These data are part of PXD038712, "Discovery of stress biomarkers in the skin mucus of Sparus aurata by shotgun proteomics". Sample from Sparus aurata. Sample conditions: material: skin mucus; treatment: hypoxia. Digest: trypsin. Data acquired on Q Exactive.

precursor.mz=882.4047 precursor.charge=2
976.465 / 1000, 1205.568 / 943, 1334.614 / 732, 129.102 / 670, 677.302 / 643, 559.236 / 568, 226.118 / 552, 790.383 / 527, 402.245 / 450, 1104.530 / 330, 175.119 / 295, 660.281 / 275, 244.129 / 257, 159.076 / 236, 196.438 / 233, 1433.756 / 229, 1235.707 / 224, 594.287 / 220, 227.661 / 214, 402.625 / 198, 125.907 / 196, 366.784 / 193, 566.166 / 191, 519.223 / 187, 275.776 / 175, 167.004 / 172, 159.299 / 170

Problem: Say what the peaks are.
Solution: y1 +R (175.119) | y3 +QV (402.245) | y5 +C(cam)D (677.302) | y6 +I (790.383) | y7 +W (976.465) | y8 +Q (1104.530) | y9 +T (1205.568) | y10 +E (1334.614) | b5 (559.236) | b6 +T (660.281) | y9-18^2 (594.287) | a2 (159.076) | int(DK) (244.129)

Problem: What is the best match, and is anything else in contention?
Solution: DADKETQWIC(cam)DQVR
Est. probability: 99%

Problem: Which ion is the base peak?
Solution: m/z 976.465: y7, the last 7 residues (WICDQVR), charge 1+.

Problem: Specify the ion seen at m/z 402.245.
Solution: Peak at m/z 402.245, assigned y3: the last 3 residues (QVR), charge 1+.

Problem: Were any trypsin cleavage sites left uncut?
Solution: 1, on the C-terminal side of K4.

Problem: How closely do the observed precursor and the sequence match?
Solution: The calculated m/z comes out at 882.4045, for an error of +0.2 ppm.